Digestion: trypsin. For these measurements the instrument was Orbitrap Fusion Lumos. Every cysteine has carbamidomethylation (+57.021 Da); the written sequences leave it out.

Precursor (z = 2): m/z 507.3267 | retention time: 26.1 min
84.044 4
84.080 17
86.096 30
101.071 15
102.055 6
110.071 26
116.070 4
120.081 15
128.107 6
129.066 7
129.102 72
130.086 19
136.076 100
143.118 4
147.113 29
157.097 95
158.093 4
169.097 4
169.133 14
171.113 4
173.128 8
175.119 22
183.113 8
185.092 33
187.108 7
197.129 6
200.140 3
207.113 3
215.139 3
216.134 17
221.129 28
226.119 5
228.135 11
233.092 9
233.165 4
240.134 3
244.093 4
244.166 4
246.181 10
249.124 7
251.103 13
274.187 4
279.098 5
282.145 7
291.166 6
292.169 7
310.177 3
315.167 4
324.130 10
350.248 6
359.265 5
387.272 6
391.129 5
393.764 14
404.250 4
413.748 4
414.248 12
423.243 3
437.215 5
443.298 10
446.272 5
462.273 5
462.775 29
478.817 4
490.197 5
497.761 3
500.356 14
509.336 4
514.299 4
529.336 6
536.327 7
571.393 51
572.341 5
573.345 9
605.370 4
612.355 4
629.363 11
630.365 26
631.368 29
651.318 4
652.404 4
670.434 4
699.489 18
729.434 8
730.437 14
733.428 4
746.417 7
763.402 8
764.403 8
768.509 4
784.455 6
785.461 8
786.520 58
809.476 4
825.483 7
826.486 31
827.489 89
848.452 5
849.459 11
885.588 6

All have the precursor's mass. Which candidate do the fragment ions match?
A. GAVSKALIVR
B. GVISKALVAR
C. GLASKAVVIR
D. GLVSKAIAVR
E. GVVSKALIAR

A, peptide GAVSKALIVR. b and y ions matched in the spectrum: 16 for A, 5 for B, 4 for C, 5 for D and 4 for E.

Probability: 0.99
Annotated peaks:
84.080  K-NH3 immonium
86.096  L/I immonium
101.071  a2
129.066  b2
158.093  y1-NH3
175.119  y1
200.140  a3
228.135  b3
274.187  y2
315.167  b4
350.248  y6++
387.272  y3
393.764  y7++
443.298  y8++
478.817  y9++
500.356  y4
514.299  b6
571.393  y5
699.489  y6
768.509  y7-H2O
786.520  y7
885.588  y8
Probably mixed in: YDQM[Oxidation]VIVK, charge 2, m/z 506.26; its peaks: y1 147.113, y2 246.181, b2 279.098, y3 359.265, y5 605.370, y6 733.428, y7 848.452